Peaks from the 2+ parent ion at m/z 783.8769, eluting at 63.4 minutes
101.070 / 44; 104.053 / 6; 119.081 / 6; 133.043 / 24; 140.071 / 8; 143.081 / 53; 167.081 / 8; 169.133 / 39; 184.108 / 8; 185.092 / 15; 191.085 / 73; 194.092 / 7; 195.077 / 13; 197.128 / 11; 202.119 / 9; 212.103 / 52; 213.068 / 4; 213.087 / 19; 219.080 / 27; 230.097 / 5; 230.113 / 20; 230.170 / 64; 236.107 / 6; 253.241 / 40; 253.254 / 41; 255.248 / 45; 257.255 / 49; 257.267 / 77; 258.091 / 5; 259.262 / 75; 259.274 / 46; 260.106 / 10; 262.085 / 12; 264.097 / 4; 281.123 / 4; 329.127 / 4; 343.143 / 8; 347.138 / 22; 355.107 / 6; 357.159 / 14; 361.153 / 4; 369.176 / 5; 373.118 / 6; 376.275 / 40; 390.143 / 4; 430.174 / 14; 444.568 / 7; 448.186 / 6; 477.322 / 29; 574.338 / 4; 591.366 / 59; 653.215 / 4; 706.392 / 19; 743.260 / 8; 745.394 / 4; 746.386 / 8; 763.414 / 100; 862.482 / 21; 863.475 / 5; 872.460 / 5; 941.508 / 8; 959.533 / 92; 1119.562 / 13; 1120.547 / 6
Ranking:
* SMQTC[Carbamidomethyl]PVGDNTK[TMT6plex] (99%)
PTMs: carbamidomethylation on C5 and a TMT 6/10/11-plex tag on K12 | Molecular formula: C60[13C]4H108N17[15N]O23S2 | Monoisotopic mass: 1565.7381 Da | Precursor mass error: +0.8 ppm | Matched intensity: 49% | Bond coverage: 10 of 11 | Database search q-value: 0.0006 | Protein's organism: Mytilus galloprovincialis | Precursor neutral mass: 1565.739 Da | Order not fixed by the main ion series: S1-M2
Peak identities:
- imm Q, 101.070
- imm M, 104.053
- imm C(cam), 133.043
- a2, 191.085
- b2, 219.080
- intact tag, 230.170
- b3-18, 329.127
- int. MQT-18, 343.143
- b3, 347.138
- int. C[Carbamidomethyl]PV, 357.159
- int. MQT, 361.153
- int. PVGD, 369.176
- y1, 376.275
- int. QTC[Carbamidomethyl], 390.143
- b4-18, 430.174
- b4, 448.186
- y2, 477.322
- y3-17, 574.338
- y3, 591.366
- y4, 706.392
- y5-17, 746.386
- y5, 763.414
- y6, 862.482
- y7, 959.533
- y8, 1119.562

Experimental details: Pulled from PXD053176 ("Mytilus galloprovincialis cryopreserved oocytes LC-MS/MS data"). The biological source of the sample is Mytilus galloprovincialis. Recorded for this sample: material: oocytes; multiplexed conditions: seawater control, DMSO 1.5 M, ethylene glycol 1.5 M, each cryoprotectant with flash freezing or monitored slow freezing; fraction: 1. The peptides result from digestion with trypsin. The measurements were made on LTQ Orbitrap Elite.